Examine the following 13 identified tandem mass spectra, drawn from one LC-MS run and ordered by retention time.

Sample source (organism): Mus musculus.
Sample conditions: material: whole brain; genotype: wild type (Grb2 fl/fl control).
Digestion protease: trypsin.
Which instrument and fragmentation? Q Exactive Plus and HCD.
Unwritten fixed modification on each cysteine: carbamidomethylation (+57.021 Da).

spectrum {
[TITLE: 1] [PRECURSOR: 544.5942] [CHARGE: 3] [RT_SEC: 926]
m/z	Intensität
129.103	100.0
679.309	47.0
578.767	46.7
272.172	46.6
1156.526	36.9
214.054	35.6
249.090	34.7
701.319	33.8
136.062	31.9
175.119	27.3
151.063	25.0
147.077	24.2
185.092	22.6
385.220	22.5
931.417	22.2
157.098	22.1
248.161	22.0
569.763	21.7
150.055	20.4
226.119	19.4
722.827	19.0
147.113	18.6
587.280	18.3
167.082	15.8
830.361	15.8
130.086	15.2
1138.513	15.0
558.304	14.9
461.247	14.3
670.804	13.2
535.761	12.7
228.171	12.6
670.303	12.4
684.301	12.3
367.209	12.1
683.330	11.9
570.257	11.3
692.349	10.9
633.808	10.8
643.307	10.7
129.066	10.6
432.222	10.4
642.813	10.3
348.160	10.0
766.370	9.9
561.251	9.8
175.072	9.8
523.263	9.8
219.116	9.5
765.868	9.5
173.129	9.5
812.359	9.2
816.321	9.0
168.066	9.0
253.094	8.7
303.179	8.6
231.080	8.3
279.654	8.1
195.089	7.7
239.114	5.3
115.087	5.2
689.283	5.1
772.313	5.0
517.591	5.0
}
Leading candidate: TM[+15.9949]VKPQTENSDHTK (prob. 99%)
Modified residues: oxidation on M2 | Elemental formula: C66H110N20O26S | Mass error: -0.8 ppm | Explained intensity: 50%
Fragment ions: 147.11 (y1) | 248.16 (y2) | 385.22 (y3) | 587.28 (y5) | 701.32 (y6) | 830.36 (y7) | 931.42 (y8) | 1156.53 (y10) | 578.77 (y10 2+) | 642.81 (y11 2+) | 692.35 (y12 2+) | 765.87 (y13 2+) | 249.09 (b2) | 348.16 (b3) | 129.10 (y1-H2O) | 130.09 (y1-NH3) | 367.21 (y3-H2O) | 570.26 (y5-NH3) | 684.30 (y6-NH3) | 812.36 (y7-H2O) | 1138.51 (y10-H2O) | 569.76 (y10-H2O 2+) | 633.81 (y11-H2O 2+) | 185.09 (b2-CH4SO) | 231.08 (b2-H2O) | 523.26 (precursor-CH4SO 3+) | 766.37 (y13 2+ M+1)

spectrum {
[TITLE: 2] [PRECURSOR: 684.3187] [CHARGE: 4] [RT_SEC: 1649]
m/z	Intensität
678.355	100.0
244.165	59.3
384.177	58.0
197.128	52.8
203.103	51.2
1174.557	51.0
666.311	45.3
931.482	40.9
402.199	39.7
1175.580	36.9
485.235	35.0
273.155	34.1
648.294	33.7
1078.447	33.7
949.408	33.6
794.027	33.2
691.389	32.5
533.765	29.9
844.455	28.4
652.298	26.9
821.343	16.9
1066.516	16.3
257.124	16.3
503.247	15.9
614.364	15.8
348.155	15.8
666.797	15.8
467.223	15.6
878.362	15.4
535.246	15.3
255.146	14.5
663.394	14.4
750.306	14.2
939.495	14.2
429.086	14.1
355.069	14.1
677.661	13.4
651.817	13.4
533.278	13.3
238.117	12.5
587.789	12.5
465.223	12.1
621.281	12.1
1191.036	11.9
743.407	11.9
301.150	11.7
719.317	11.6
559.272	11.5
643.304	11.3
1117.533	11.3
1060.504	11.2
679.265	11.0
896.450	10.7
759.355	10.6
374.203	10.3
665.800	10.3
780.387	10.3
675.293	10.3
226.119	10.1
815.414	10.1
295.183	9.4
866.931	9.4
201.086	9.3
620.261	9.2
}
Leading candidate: ASPVPEDHAEAAGAEQGGESTEGNAKPK (prob. 90%)
Modified residues: none | Elemental formula: C112H176N34O46 | Mass error: -0.8 ppm | Explained intensity: 25%
Fragment ions: 244.17 (y2) | 614.36 (y6) | 743.41 (y7) | 844.46 (y8) | 931.48 (y9) | 1117.53 (y11) | 559.27 (y11 2+) | 1174.56 (y12) | 587.79 (y12 2+) | 651.82 (y13 2+) | 794.03 (y24 3+) | 652.30 (b14 2+) | 238.12 (b3-H2O) | 643.30 (b14-H2O 2+) | 679.27 (PEDHAE internal)

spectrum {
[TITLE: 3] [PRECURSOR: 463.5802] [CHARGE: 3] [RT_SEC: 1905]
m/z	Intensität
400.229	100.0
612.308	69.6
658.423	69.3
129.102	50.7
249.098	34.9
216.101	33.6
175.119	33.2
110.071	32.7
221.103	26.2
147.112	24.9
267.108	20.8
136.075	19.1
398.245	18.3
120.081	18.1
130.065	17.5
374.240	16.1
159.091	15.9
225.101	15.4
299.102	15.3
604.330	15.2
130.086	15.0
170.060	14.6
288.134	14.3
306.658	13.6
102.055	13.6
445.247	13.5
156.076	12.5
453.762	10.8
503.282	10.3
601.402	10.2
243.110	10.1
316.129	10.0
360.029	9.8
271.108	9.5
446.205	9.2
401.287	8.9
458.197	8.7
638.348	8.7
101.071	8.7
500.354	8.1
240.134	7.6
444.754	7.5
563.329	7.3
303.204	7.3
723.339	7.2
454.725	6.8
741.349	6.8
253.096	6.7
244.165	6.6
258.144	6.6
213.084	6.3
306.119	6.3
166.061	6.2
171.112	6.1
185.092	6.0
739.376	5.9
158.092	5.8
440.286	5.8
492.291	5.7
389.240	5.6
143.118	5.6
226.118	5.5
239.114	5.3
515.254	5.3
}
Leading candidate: IKVAEDETEAGVK (prob. 90%)
Modified residues: none | Elemental formula: C59H101N15O23 | Mass error: -0.5 ppm | Explained intensity: 16%
Fragment ions: 147.11 (y1) | 303.20 (y3) | 374.24 (y4) | 503.28 (y5) | 604.33 (y6) | 129.10 (y1-H2O) | 130.09 (y1-NH3) | 638.35 (b6-H2O) | 102.06 (imm. E)

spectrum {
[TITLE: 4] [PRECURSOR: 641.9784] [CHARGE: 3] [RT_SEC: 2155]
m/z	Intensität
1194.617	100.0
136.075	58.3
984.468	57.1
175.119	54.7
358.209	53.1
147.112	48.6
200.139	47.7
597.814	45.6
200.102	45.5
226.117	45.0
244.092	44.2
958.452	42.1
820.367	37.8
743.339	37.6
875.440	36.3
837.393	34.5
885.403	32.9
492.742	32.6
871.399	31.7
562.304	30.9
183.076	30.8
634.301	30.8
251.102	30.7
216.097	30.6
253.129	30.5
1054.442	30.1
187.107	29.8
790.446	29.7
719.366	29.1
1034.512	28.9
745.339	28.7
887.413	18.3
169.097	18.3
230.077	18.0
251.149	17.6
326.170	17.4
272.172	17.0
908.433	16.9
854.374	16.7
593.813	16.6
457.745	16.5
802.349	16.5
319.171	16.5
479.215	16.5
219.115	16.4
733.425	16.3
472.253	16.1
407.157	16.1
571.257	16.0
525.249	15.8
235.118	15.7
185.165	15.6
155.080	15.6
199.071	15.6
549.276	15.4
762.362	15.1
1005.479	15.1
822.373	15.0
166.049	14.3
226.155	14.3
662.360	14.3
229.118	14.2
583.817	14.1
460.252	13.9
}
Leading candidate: AQSGNGSQPLLQTAHDSGR (prob. 90%)
Modified residues: none | Elemental formula: C77H126N28O30 | Mass error: -3.2 ppm | Explained intensity: 24%
Fragment ions: 175.12 (y1) | 319.17 (y3) | 571.26 (y5) | 743.34 (y7) | 871.40 (y8) | 492.74 (y9 2+) | 1194.62 (y11) | 597.81 (y11 2+) | 200.10 (b2) | 854.37 (y8-NH3) | 183.08 (b2-NH3)
Probably co-isolated: NEYLQADEATK, 2+, precursor 641.30. Ions: 147.11 (y1) | 244.09 (b2) | 407.16 (b3) | 634.30 (y6) | 762.36 (y7) | 875.44 (y8)

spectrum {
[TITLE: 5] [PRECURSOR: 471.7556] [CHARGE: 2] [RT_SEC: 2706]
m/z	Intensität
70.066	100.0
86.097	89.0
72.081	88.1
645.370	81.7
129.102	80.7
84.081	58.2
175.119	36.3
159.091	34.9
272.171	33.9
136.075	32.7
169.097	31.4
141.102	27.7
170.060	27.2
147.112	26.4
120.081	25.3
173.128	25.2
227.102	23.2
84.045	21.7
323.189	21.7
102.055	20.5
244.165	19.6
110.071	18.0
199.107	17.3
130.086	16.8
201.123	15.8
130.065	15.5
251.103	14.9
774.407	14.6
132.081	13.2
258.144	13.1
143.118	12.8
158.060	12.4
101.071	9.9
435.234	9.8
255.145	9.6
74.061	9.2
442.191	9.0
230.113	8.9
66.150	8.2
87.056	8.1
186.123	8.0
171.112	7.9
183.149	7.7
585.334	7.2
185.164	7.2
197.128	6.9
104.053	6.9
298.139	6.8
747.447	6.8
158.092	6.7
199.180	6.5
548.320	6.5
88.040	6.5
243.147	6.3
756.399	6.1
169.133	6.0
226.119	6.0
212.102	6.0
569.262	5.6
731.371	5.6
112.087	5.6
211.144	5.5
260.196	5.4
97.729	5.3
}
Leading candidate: APEPLYPR (prob. 99%)
Modified residues: none | Elemental formula: C44H67N11O12 | Mass error: -0.4 ppm | Explained intensity: 43%
Fragment ions: 175.12 (y1) | 272.17 (y2) | 435.23 (y3) | 548.32 (y4) | 645.37 (y5) | 323.19 (y5 2+) | 774.41 (y6) | 169.10 (b2) | 298.14 (b3) | 158.09 (y1-NH3) | 255.15 (y2-NH3) | 756.40 (y6-H2O) | 141.10 (a2) | 70.07 (imm. P) | 84.05 (imm. E-H2O) | 86.10 (imm. L/I) | 102.06 (imm. E) | 112.09 (imm. R-NH3) | 136.08 (imm. Y)

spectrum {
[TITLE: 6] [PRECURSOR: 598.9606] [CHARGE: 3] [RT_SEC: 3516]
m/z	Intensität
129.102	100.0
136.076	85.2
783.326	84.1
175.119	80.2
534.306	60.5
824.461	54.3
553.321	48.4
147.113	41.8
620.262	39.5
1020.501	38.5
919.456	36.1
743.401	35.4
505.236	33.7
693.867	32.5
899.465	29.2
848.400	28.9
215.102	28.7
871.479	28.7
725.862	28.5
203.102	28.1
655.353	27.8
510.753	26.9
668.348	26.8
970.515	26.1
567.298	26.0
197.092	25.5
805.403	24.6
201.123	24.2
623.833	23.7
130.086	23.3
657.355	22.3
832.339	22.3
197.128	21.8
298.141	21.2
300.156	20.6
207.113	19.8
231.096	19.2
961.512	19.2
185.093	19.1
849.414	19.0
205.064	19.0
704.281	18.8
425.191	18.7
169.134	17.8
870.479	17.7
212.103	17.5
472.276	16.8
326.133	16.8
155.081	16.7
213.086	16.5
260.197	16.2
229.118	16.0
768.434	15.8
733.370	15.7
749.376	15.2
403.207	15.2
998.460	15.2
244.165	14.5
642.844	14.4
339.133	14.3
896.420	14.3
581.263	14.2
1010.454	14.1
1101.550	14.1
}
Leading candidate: ASGKEALQNIYDQSDR (prob. 90%)
Modified residues: none | Elemental formula: C74H119N23O29 | Mass error: +3.1 ppm | Explained intensity: 22%
Fragment ions: 175.12 (y1) | 505.24 (y4) | 620.26 (y5) | 783.33 (y6) | 1010.45 (y8) | 657.36 (b7) | 899.47 (b9) | 136.08 (imm. Y)

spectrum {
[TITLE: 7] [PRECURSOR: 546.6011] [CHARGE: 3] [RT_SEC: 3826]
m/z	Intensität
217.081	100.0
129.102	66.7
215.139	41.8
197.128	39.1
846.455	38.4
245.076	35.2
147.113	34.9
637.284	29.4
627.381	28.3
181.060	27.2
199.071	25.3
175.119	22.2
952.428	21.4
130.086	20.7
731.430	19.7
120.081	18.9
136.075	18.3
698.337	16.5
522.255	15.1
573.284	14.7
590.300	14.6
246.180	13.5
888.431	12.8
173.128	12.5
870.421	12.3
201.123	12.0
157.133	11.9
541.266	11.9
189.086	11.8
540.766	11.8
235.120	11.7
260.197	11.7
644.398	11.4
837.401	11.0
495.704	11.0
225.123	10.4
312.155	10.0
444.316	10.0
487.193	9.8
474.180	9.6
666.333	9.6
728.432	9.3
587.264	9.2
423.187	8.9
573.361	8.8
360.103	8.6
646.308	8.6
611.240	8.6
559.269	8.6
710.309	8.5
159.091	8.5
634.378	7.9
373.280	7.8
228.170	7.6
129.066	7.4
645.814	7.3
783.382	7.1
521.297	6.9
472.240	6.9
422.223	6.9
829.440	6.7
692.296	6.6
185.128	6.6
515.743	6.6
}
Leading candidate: ELSEVKDSLDM[+15.9949]EVK (prob. 99%)
Modified residues: oxidation on M11 | Elemental formula: C68H116N16O28S | Mass error: -3.1 ppm | Explained intensity: 39%
Fragment ions: 147.11 (y1) | 246.18 (y2) | 522.26 (y4) | 637.28 (y5) | 837.40 (y7) | 952.43 (y8) | 540.77 (y9 2+) | 590.30 (y10 2+) | 698.34 (y12 2+) | 888.43 (b8) | 129.10 (y1-H2O) | 130.09 (y1-NH3) | 228.17 (y2-H2O) | 573.28 (y5-CH4SO) | 645.81 (y11-H2O 2+) | 646.31 (y11-NH3 2+) | 666.33 (y12-CH4SO 2+) | 225.12 (b2-H2O) | 312.16 (b3-H2O) | 783.38 (b7-H2O) | 870.42 (b8-H2O) | 215.14 (a2) | 472.24 (EVKD internal) | 541.27 (y9 2+ M+1)
Probably co-isolated: DEDSAEALLK, 2+, precursor 545.77. Ions: 245.08 (b2) | 260.20 (y2) | 360.10 (b3) | 373.28 (y3) | 444.32 (y4) | 573.36 (y5) | 644.40 (y6) | 731.43 (y7) | 846.46 (y8)

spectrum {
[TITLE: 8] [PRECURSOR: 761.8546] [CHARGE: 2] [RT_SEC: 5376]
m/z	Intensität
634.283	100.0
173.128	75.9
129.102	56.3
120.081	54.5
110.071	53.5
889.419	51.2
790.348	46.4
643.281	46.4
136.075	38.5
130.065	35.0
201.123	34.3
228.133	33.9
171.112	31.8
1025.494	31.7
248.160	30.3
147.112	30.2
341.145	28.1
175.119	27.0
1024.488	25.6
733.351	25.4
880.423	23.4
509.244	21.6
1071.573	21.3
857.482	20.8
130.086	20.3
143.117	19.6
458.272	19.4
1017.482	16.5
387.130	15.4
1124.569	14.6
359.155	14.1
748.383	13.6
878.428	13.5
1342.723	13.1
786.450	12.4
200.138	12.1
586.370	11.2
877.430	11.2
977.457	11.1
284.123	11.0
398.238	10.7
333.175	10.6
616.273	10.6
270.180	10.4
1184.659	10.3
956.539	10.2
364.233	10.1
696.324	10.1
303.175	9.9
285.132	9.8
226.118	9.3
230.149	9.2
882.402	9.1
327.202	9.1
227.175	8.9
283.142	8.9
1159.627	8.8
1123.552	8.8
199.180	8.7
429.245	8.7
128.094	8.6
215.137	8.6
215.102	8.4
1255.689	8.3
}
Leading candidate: [+42.0106]-ATSGFHFVPCETK (prob. 99%)
Modified residues: acetylation on the N-terminus | Elemental formula: C68H99N17O21S | Mass error: +1.6 ppm | Explained intensity: 50%
Fragment ions: 147.11 (y1) | 248.16 (y2) | 634.28 (y5) | 733.35 (y6) | 880.42 (y7) | 1017.48 (y8) | 509.24 (y8 2+) | 215.10 (b2) | 359.16 (b4) | 643.28 (b6) | 790.35 (b7) | 889.42 (b8) | 129.10 (y1-H2O) | 130.09 (y1-NH3) | 230.15 (y2-H2O) | 616.27 (y5-H2O) | 696.32 (y12-H2O 2+) | 284.12 (b3-H2O) | 341.15 (b4-H2O) | 285.13 (FH internal) | 387.13 (PCE internal) | 110.07 (imm. H) | 120.08 (imm. F)

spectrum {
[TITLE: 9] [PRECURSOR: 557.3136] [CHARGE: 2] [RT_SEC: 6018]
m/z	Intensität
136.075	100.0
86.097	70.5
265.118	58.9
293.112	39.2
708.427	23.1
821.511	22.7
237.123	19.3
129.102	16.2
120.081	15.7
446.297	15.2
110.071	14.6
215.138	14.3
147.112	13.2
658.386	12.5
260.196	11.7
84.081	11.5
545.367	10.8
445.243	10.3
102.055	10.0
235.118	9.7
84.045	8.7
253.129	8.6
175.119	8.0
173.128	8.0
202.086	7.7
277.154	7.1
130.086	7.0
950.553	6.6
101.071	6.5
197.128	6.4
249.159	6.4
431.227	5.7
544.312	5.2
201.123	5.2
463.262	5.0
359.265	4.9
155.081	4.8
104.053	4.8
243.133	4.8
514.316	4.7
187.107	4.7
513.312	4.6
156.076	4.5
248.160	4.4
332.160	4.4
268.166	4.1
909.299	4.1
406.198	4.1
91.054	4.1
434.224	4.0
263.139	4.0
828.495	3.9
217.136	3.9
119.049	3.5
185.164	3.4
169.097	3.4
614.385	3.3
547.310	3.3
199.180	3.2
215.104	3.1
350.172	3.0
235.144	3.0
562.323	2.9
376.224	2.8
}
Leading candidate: YEIYVSVLK (prob. 99%)
Modified residues: none | Elemental formula: C54H84N10O15 | Mass error: +0.8 ppm | Explained intensity: 69%
Fragment ions: 147.11 (y1) | 260.20 (y2) | 359.27 (y3) | 446.30 (y4) | 545.37 (y5) | 708.43 (y6) | 821.51 (y7) | 950.55 (y8) | 293.11 (b2) | 406.20 (b3) | 129.10 (y1-H2O) | 130.09 (y1-NH3) | 215.14 (y4-NH3 2+) | 265.12 (a2) | 169.10 (VS-H2O internal) | 187.11 (VS internal) | 235.14 (YV-CO internal) | 243.13 (EI internal) | 249.16 (IY-CO internal) | 263.14 (YV internal) | 277.15 (IY internal) | 332.16 (YVS-H2O internal) | 350.17 (YVS internal) | 376.22 (IYV internal) | 84.05 (imm. E-H2O) | 84.08 (imm. K-NH3) | 86.10 (imm. L/I) | 102.06 (imm. E) | 136.08 (imm. Y)

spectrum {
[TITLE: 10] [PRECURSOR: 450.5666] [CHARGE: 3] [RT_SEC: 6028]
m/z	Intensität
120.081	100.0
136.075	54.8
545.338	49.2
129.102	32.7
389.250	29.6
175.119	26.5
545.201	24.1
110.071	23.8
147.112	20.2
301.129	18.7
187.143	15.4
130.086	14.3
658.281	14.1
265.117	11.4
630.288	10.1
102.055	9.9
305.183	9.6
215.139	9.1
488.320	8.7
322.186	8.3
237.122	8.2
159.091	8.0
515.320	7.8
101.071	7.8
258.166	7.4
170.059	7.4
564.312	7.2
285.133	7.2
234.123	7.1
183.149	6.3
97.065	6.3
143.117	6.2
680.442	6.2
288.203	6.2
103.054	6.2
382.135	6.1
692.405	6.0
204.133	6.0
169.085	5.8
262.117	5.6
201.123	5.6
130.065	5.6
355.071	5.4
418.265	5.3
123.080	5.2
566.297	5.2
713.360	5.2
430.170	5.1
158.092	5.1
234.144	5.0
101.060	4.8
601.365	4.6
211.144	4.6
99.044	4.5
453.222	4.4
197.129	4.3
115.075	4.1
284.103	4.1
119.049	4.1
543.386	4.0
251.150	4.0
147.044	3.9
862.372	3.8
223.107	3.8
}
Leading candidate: YHEDIFGVTLR (prob. 99%)
Modified residues: none | Elemental formula: C62H92N16O18 | Mass error: +0.3 ppm | Explained intensity: 59%
Fragment ions: 175.12 (y1) | 288.20 (y2) | 389.25 (y3) | 488.32 (y4) | 545.34 (y5) | 692.41 (y6) | 301.13 (b2) | 430.17 (b3) | 545.20 (b4) | 658.28 (b5) | 862.37 (b7) | 158.09 (y1-NH3) | 630.29 (a5) | 187.14 (TL-CO internal) | 197.13 (TL-H2O internal) | 201.12 (VT internal) | 215.14 (TL internal) | 382.14 (HED internal) | 102.06 (imm. E) | 110.07 (imm. H) | 120.08 (imm. F) | 136.08 (imm. Y)

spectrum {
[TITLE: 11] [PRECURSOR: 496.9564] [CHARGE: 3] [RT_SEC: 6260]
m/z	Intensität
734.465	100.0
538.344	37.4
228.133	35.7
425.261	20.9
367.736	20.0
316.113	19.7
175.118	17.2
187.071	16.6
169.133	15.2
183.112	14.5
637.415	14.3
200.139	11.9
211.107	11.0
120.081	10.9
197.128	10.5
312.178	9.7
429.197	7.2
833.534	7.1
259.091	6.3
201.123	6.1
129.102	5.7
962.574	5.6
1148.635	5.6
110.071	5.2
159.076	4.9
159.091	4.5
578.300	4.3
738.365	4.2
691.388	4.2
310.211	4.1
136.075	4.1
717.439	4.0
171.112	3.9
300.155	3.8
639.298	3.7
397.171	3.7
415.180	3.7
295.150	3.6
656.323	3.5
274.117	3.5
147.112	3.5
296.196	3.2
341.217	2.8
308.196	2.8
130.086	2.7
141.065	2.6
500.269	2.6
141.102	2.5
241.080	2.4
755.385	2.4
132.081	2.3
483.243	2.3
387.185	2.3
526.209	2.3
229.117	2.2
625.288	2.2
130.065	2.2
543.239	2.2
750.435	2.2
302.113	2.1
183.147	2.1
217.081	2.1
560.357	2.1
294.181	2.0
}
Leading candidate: LNLGEEVPVIIHR (prob. 99%)
Modified residues: none | Elemental formula: C67H113N19O19 | Mass error: +0.9 ppm | Explained intensity: 82%
Fragment ions: 175.12 (y1) | 312.18 (y2) | 425.26 (y3) | 538.34 (y4) | 637.42 (y5) | 734.47 (y6) | 367.74 (y6 2+) | 833.53 (y7) | 962.57 (y8) | 1148.64 (y10) | 228.13 (b2) | 341.22 (b3) | 656.32 (b6) | 755.39 (b7) | 295.15 (y2-NH3) | 717.44 (y6-NH3) | 211.11 (b2-NH3) | 639.30 (b6-NH3) | 738.37 (b7-NH3) | 200.14 (a2) | 159.08 (GE-CO internal) | 169.13 (VP-CO internal) | 171.11 (LG internal) | 187.07 (GE internal) | 197.13 (VP internal) | 201.12 (EV-CO internal) | 229.12 (EV internal) | 241.08 (EE-H2O internal) | 259.09 (EE internal) | 296.20 (VPV internal) | 300.16 (LGE internal) | 310.21 (PVI internal) | 316.11 (GEE internal) | 415.18 (GEEV internal) | 429.20 (LGEE internal) | 560.36 (PVIIH internal) | 110.07 (imm. H)

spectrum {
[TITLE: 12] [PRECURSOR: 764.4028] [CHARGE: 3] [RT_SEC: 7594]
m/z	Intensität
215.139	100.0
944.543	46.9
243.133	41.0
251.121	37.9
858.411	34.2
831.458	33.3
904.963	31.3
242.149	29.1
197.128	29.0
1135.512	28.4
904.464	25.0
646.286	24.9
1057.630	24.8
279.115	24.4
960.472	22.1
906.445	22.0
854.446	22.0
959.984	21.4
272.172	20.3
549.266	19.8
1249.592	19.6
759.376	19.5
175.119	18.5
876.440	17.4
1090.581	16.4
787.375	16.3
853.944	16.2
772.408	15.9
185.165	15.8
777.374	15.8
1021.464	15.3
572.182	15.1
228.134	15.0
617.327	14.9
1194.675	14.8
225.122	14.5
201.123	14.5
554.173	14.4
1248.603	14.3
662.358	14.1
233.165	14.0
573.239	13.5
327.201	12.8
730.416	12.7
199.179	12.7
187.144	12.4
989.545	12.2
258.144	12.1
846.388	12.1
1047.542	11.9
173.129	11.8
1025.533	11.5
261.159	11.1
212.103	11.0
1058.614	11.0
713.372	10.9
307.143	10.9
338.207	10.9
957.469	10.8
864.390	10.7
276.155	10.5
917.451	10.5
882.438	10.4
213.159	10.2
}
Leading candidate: EILQTYGYEHILTLNNLEK (prob. 99%)
Modified residues: none | Elemental formula: C104H163N25O33 | Mass error: +0.9 ppm | Explained intensity: 40%
Fragment ions: 276.16 (y2) | 617.33 (y5) | 730.42 (y6) | 831.46 (y7) | 944.54 (y8) | 1057.63 (y9) | 1194.68 (y10) | 662.36 (y11 2+) | 772.41 (y13 2+) | 853.94 (y14 2+) | 904.46 (y15 2+) | 243.13 (b2) | 258.14 (y2-H2O) | 713.37 (y6-NH3) | 959.98 (y16-NH3 2+) | 225.12 (b2-H2O) | 338.21 (b3-H2O) | 215.14 (a2) | 854.45 (y14 2+ M+1) | 904.96 (y15 2+ M+1)
Probably co-isolated: MFLNDFLNDQNR, 2+, precursor 763.86. Ions: 175.12 (y1) | 279.12 (b2) | 646.29 (y5) | 759.38 (y6) | 906.45 (y7) | 1021.46 (y8) | 1135.51 (y9) | 1248.60 (y10)

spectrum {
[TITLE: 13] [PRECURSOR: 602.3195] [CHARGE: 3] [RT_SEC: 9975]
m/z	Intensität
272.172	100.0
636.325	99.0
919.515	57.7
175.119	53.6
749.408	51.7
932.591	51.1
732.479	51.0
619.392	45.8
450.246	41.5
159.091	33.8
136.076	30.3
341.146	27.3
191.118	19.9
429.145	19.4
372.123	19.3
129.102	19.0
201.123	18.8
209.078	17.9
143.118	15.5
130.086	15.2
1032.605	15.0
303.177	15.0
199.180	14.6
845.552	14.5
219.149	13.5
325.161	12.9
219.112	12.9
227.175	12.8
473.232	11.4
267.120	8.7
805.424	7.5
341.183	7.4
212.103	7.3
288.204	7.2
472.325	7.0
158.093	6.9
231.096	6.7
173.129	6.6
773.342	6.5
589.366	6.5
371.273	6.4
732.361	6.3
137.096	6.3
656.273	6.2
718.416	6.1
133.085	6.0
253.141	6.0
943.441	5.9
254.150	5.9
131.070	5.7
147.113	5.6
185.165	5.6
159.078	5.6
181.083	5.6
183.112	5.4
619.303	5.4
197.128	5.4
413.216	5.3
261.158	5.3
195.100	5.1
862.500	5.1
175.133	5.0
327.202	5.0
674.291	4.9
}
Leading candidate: EEMGIGGVLGLLWFQR (prob. 99%)
Modified residues: none | Elemental formula: C83H129N21O22S | Mass error: +1.4 ppm | Explained intensity: 42%
Fragment ions: 175.12 (y1) | 303.18 (y2) | 450.25 (y3) | 636.33 (y4) | 749.41 (y5) | 862.50 (y6) | 919.52 (y7) | 1032.61 (y8) | 773.34 (b8) | 158.09 (y1-NH3) | 619.30 (y4-NH3) | 372.12 (b3-H2O) | 429.15 (b4-H2O) | 656.27 (b7-H2O) | 231.10 (a2) | 199.18 (LL-CO internal) | 227.18 (LL internal) | 327.20 (IGGV internal) | 159.09 (imm. W)